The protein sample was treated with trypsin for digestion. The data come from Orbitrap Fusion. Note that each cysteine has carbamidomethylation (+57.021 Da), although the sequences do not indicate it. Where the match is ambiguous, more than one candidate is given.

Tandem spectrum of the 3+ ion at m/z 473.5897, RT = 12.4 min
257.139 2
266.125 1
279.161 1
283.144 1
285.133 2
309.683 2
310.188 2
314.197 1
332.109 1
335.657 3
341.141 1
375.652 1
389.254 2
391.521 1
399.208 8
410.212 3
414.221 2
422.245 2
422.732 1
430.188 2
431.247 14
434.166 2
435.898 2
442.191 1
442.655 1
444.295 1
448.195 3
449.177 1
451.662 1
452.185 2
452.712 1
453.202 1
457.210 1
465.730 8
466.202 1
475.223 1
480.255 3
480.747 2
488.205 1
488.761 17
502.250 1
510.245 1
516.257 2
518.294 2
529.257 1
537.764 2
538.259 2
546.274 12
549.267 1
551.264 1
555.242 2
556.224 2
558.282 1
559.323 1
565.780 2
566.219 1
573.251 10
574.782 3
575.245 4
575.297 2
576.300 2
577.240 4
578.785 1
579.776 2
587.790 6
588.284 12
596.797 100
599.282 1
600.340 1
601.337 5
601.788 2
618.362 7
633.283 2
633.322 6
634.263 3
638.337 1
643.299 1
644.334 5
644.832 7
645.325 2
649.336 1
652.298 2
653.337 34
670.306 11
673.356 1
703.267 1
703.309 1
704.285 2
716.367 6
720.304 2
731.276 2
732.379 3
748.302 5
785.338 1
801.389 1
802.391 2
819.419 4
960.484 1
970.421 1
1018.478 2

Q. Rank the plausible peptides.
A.
1) IITDDKDSSIRR [secure, 99%]

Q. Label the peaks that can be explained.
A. y5(2+) = 309.683, y2-17 = 314.197, internal TDD = 332.109, y7-18(2+) = 422.245, y7-17(2+) = 422.732, y7(2+) = 431.247, y11(3+) = 435.898, y3 = 444.295, y8-17(2+) = 480.255, y8(2+) = 488.761, y9-17(2+) = 537.764, y9(2+) = 546.274, b5 = 558.282, y10-18(2+) = 587.790, y10-17(2+) = 588.284, y10(2+) = 596.797, y5-17 = 601.337, y5 = 618.362, y11-18(2+) = 644.334, y11-17(2+) = 644.832, y11(2+) = 653.337, y6-17 = 716.367, b7 = 801.389